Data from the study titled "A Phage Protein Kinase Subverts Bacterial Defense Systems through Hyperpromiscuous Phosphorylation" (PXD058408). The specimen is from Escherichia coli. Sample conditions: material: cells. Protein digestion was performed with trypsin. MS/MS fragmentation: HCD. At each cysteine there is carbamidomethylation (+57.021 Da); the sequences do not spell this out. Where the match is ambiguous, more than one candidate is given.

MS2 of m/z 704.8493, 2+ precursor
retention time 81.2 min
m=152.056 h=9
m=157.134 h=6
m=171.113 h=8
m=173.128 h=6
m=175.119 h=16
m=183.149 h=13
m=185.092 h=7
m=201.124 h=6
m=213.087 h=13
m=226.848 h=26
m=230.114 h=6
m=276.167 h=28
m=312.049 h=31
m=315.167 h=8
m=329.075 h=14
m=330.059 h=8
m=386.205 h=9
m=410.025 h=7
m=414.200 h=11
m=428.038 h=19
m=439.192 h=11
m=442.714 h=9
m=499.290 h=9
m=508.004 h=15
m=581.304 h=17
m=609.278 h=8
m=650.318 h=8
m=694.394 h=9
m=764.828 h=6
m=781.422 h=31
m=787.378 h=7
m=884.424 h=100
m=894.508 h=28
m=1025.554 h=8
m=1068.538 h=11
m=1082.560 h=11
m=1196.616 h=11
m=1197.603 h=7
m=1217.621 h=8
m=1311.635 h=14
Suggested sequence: PDNGMLSLGVSYR
Match confidence: confident
Molecular formula: C60H97N17O20S; Theoretical neutral mass: 1407.6816 Da; Mass error: +1.7 ppm; Matched intensity: 28%; Bonds covered: 9 of 12; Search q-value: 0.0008; Source protein: Outer membrane protein A (ompA, P0A911); Protein positions: 178-190; Order not shown by the fragments: G9-Y12
Ion assignments:
mz,ion
175.119,y1
185.092,a2
213.087,b2
581.304,y5
694.394,y6
781.422,y7
894.508,y8
1025.554,y9
1082.560,y10
1196.616,y11
1311.635,y12